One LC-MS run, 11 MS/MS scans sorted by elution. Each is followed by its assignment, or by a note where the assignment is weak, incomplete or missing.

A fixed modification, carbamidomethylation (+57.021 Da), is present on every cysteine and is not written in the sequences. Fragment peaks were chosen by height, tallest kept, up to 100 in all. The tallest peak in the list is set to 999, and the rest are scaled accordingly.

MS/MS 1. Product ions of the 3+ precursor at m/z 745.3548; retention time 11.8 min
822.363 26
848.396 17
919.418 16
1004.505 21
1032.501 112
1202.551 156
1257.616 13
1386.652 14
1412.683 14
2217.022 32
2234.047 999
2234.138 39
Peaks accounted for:
848.396,y7+
1202.551,y10+
1412.683,y12+
822.363,b8+
919.418,b9+
1032.501,b10+
1257.616,b12+
1386.652,b13+
1004.505,a10+
2234.047,p+
First choice: KGCNHGPAPIPQEGNWTQSR
Assignment confidence: 90%
PTMs: only the fixed ones
Mass error: -0.9 ppm

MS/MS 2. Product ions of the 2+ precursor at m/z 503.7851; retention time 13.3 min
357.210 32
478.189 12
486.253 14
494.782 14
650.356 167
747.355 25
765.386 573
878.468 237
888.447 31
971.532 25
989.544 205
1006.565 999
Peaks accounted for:
650.356,y5+
765.386,y6+
878.468,y7+
357.210,b3+
494.782,p-H2O++
1006.565,p+
First choice: KIDFSQIR
Assignment confidence: 90%
PTMs: none
Mass error: -5.0 ppm

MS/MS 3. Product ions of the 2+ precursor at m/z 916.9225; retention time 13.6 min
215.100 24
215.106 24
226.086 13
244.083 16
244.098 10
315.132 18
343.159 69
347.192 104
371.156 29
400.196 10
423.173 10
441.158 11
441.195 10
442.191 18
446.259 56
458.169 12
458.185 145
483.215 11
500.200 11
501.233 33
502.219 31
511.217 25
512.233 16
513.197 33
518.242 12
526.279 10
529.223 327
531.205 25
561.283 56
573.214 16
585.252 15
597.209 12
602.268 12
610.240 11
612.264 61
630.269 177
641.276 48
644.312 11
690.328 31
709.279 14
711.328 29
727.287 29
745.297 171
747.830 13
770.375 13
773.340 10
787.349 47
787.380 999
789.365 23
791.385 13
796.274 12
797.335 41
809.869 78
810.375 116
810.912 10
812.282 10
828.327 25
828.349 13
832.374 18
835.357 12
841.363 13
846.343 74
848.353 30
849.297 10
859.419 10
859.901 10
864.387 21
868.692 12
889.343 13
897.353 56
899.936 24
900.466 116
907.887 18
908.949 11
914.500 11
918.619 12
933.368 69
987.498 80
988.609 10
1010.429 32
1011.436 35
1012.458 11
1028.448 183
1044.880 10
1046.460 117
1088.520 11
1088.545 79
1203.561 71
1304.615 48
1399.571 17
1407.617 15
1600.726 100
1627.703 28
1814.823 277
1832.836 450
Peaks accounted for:
347.192,y3+
446.259,y4+
561.283,y5+
690.328,y6+
787.380,y7+
900.466,y8+
987.498,y9+
1088.545,y10+
1203.561,y11+
1304.615,y12+
809.869,y15++
859.419,y16++
215.100,b2+
343.159,b3+
458.185,b4+
529.223,b5+
630.269,b6+
745.297,b7+
846.343,b8+
933.368,b9+
1046.460,b10+
1600.726,y15-H2O+
441.158,b4-NH3+
511.217,b5-H2O+
612.264,b6-H2O+
727.287,b7-H2O+
828.327,b8-H2O+
1028.448,b10-H2O+
1832.836,p+
441.195,int PEDV
512.233,int PEDVA
641.276,int PEDVAE
810.375,y15++ 13C
First choice: DVQDATDTSIPEDVAEK
Assignment confidence: 99%
PTMs: none
Mass error: -1.0 ppm

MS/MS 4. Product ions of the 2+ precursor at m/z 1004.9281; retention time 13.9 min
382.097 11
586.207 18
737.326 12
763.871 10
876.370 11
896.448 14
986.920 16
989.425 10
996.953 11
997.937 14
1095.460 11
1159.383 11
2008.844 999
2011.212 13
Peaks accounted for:
737.326,y7+
1095.460,y10+
586.207,b5+
2008.844,p+
First choice: MMDHAQSICPTGMGPYGR
Assignment confidence: 60%

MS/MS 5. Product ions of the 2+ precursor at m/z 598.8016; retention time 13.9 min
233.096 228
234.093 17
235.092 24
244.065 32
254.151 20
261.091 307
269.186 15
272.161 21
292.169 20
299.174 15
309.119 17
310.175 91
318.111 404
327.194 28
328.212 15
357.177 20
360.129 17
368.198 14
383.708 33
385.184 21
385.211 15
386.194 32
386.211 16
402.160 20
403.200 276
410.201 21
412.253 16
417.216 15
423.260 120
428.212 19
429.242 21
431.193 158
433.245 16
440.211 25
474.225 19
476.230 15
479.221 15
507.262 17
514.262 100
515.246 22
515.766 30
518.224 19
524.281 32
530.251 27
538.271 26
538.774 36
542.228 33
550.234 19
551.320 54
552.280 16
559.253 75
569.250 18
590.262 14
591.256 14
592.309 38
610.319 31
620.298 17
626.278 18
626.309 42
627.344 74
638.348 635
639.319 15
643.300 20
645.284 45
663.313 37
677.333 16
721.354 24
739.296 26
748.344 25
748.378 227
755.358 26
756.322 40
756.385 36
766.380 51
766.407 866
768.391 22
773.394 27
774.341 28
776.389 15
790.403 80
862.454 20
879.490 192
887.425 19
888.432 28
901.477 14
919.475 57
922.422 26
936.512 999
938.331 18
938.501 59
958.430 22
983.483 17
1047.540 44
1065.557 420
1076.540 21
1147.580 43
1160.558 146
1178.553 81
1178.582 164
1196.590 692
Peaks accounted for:
310.175,y2+
423.260,y3+
551.320,y4+
638.348,y5+
766.407,y6+
383.708,y6++
879.490,y7+
936.512,y8+
1065.557,y9+
261.091,b2+
318.111,b3+
431.193,b4+
559.253,b5+
774.341,b7+
887.425,b8+
862.454,y7-NH3+
919.475,y8-NH3+
1047.540,y9-H2O+
524.281,y9-H2O++
542.228,b5-NH3+
233.096,a2+
403.200,a4+
1196.590,p+
428.212,int EGIQ
First choice: MEGIQSQLYK
Assignment confidence: 99%
PTMs: none
Mass error: -1.7 ppm

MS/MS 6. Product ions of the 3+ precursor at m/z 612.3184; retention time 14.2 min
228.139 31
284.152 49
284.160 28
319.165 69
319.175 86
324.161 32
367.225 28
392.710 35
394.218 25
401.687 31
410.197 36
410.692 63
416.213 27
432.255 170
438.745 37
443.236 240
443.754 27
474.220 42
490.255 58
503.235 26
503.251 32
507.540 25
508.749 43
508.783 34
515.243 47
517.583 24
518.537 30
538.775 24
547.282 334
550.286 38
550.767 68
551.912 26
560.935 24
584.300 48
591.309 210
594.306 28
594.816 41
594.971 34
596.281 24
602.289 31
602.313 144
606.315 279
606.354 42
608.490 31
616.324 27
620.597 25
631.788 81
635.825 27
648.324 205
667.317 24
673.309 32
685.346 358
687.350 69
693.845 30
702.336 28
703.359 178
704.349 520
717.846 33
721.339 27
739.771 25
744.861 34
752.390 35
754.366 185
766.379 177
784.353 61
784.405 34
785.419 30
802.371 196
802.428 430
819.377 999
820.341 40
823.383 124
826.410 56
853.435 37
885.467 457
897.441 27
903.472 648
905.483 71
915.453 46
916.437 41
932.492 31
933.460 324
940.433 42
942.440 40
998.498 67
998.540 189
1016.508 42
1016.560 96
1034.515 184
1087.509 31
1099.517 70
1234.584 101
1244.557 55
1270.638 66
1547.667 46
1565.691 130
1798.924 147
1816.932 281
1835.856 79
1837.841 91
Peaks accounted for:
319.175,y3+
432.255,y4+
547.282,y5+
648.324,y6+
410.197,y8++
416.213,b4+
602.313,b6+
703.359,b7+
802.428,b8+
903.472,b9+
1016.560,b10+
508.783,b10++
802.371,y8-NH3+
401.687,y8-NH3++
915.453,y9-NH3+
508.749,y10-NH3++
766.379,y15-NH3++
584.300,b6-H2O+
685.346,b7-H2O+
392.710,b8-H2O++
885.467,b9-H2O+
443.236,b9-H2O++
998.540,b10-H2O+
693.845,b14-NH3++
606.315,p-H2O+++
First choice: KGTESVTVTLNGTDISGR
Assignment confidence: 99%
PTMs: none
Mass error: -5.4 ppm

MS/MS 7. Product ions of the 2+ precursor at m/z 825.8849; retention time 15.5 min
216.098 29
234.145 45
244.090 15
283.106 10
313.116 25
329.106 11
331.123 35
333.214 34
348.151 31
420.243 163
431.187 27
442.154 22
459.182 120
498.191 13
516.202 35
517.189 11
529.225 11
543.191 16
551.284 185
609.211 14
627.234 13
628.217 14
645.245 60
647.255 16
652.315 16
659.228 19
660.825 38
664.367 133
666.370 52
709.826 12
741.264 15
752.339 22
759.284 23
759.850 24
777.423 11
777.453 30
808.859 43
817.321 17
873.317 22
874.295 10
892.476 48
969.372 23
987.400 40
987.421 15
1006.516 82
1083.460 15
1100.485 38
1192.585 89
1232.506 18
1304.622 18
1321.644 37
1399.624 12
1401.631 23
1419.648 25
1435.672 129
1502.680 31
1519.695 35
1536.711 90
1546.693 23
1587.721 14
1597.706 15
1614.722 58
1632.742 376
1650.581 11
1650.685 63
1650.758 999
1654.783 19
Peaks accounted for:
234.145,y2+
333.214,y3+
420.243,y4+
551.284,y5+
664.367,y6+
777.453,y7+
892.476,y8+
1006.516,y9+
1192.585,y11+
660.825,y12++
1435.672,y13+
1536.711,y14+
216.098,b2+
331.123,b3+
459.182,b4+
516.202,b5+
645.245,b6+
759.284,b7+
987.400,b9+
1100.485,b10+
652.315,y12-NH3++
709.826,y13-NH3++
1519.695,y14-NH3+
759.850,y14-H2O++
313.116,b3-H2O+
442.154,b4-NH3+
498.191,b5-H2O+
627.234,b6-H2O+
628.217,b6-NH3+
1083.460,b10-NH3+
1399.624,b13-H2O+
431.187,a4+
1650.758,p+
244.090,int DQ
First choice: NTDQGENDIIMSVSK
Assignment confidence: 60%
Alternatives: NTDQGENDLIMSVSK (35%)
Mass alone cannot separate the I and L versions.

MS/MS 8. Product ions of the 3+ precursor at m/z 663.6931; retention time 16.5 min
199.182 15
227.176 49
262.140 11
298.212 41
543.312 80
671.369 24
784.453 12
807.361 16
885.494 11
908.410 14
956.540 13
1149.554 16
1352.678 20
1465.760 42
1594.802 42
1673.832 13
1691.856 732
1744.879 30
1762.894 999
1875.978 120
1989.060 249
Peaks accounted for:
262.140,y2+
543.312,y5+
671.369,y6+
784.453,y7+
885.494,y8+
956.540,y9+
1352.678,y13+
1465.760,y14+
1594.802,y15+
1691.856,y16+
1762.894,y17+
1875.978,y18+
227.176,b2+
298.212,b3+
1673.832,y16-H2O+
1744.879,y17-H2O+
199.182,a2+
1989.060,p+
First choice: IIAPEISGHDATLQPAIDK
Assignment confidence: 99%
PTMs: none
Mass error: -0.2 ppm

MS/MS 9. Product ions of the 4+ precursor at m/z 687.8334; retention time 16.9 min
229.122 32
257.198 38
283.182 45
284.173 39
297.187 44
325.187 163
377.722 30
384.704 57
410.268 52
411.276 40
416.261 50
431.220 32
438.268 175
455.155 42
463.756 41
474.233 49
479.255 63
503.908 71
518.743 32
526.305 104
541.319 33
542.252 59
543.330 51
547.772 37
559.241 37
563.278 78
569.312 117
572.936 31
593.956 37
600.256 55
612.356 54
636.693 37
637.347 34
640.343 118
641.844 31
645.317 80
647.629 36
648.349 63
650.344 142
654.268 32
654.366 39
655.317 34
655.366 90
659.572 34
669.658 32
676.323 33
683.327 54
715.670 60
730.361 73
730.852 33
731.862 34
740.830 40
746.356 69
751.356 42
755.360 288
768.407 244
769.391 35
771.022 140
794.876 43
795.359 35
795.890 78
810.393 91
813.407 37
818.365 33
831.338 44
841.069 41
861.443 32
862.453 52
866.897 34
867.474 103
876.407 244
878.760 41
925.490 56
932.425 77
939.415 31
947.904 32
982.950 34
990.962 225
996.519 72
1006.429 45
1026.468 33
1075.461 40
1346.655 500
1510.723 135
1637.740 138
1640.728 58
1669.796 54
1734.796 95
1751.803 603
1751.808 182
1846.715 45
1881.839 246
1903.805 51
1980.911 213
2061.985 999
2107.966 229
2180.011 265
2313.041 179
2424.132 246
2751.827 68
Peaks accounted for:
645.317,y11++
1346.655,y12+
755.360,y13++
503.908,y13+++
1881.839,y16+
1980.911,y17+
990.962,y17++
2180.011,y19+
771.022,y20+++
2424.132,y21+
878.760,y23+++
325.187,b4+
438.268,b5+
569.312,b6+
640.343,b7+
768.407,b8+
867.474,b9+
996.519,b10+
257.198,y2-H2O+
746.356,y13-H2O++
1734.796,y15-H2O+
932.425,y16-H2O++
541.319,a6+
612.356,a7+
683.327,p-H2O++++
526.305,int PIIMA
654.366,int PIIMAQ
First choice: GGPIIMAQVENEYGSYGSDKDYVKK
Assignment confidence: 90%
PTMs: none
Mass error: -2.5 ppm

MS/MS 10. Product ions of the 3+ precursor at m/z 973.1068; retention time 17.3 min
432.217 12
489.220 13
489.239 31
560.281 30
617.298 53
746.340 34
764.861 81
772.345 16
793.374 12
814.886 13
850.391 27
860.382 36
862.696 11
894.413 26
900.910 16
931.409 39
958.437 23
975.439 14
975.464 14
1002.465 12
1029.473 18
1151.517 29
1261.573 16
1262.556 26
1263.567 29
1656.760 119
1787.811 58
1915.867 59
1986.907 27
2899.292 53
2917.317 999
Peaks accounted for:
432.217,y3+
489.239,y4+
560.281,y5+
617.298,y6+
746.340,y7+
860.382,y8+
931.409,y9+
1002.465,y10+
1261.573,y12+
764.861,y15++
793.374,y16++
850.391,y18++
900.910,y19++
772.345,b16++
1656.760,b17+
1787.811,b18+
894.413,b18++
1915.867,b19+
958.437,b19++
1986.907,b20+
1029.473,b21++
2917.317,p+
First choice: EASEHGYMVITGGGPGIMQAANEGAGEQR
Assignment confidence: 99%
PTMs: none
Mass error: -5.0 ppm

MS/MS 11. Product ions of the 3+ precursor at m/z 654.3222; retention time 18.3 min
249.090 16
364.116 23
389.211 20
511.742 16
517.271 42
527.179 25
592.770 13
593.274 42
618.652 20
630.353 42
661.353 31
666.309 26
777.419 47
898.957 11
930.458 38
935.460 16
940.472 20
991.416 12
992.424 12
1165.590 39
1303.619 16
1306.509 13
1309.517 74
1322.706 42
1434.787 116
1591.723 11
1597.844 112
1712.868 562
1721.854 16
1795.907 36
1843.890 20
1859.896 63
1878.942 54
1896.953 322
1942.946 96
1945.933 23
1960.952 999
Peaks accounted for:
389.211,y3+
517.271,y4+
630.353,y5+
777.419,y6+
940.472,y7+
1165.590,y9+
661.353,y10++
1434.787,y11+
1597.844,y12+
1712.868,y13+
1859.896,y14+
930.458,y14++
249.090,b2+
364.116,b3+
527.179,b4+
592.770,b9++
666.309,b10++
1795.907,y14-CH4SO+
1960.952,p+
First choice: TM[+15.9949]DYIRPQYFIQVDR
Assignment confidence: 99%
PTMs: oxidation on M2
Mass error: -3.3 ppm

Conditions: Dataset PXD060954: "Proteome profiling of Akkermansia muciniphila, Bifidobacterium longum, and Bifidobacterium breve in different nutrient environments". The sample originates from Akkermansia muciniphila ATCC BAA-835. Experimental condition: strain: ATCC BAA-835; treatment: monoculture; medium: BHI base medium; material: cell pellet; time: 24 h. Cleaved with trypsin. The mass spectrometer was timsTOF Pro.